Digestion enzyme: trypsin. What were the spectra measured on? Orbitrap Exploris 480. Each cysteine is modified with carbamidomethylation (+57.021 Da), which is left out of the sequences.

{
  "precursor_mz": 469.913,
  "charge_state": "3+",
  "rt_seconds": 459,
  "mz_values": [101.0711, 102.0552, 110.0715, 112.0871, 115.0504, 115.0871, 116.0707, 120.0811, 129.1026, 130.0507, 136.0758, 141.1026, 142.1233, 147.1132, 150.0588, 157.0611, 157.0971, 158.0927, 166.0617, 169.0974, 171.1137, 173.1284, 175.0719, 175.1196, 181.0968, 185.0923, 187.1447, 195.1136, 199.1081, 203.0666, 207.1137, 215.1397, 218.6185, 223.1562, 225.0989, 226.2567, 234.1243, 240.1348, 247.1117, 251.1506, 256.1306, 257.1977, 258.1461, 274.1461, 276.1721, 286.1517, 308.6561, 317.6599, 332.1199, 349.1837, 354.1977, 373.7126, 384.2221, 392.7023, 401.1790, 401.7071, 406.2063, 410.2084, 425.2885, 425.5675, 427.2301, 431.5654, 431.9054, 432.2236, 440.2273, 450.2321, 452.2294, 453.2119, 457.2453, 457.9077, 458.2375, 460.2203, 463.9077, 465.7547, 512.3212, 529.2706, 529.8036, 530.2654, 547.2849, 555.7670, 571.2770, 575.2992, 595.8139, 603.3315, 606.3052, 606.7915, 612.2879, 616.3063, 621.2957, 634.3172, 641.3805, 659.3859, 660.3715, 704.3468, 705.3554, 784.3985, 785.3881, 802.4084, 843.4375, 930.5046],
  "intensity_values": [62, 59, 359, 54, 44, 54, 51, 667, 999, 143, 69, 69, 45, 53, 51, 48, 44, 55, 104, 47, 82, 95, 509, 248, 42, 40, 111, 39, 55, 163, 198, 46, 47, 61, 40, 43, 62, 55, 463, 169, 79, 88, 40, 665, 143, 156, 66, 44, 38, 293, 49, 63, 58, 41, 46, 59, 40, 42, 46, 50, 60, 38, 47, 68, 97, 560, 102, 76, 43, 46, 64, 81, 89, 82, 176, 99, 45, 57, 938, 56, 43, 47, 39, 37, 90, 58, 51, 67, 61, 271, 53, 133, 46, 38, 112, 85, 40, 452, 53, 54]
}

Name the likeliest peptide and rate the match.
DSFKKPASPTSSR (confidence 99%)

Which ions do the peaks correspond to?
immonium R-17 (112.0871), immonium F (120.0811), internal PA-28 (141.1026), internal SP-28 (157.0971), y1-17 (158.0927), internal PA (169.0974), internal PT-28 (171.1137), a2 (175.0719), y1 (175.1196), internal PT-18 (181.0968), internal SP (185.0923), internal PT (199.1081), b2 (203.0666), internal PAS (256.1306), internal KK (257.1977), y5(2+) (274.1461), internal FK (276.1721), y6-18(2+) (308.6561), y6(2+) (317.6599), y3 (349.1837), internal KPAS (384.2221), y8-18(2+) (392.7023), y8(2+) (401.7071), internal KKPA (425.2885), y4-18 (432.2236), y4 (450.2321), y9-17(2+) (457.2453), b4-18 (460.2203), prec-18(3+) (463.9077), y9(2+) (465.7547), y5-18 (529.2706), y10(2+) (529.8036), y5 (547.2849), y11(2+) (603.3315), y6-18 (616.3063), y6 (634.3172), y7 (705.3554), y8-18 (784.3985), y8-17 (785.3881), y8 (802.4084), b8-18 (843.4375), y9 (930.5046)

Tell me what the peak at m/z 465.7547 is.
The signal at m/z 465.7547 corresponds to y9(2+), namely the last 9 residues (KPASPTSSR), charge 2+.

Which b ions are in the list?
b2.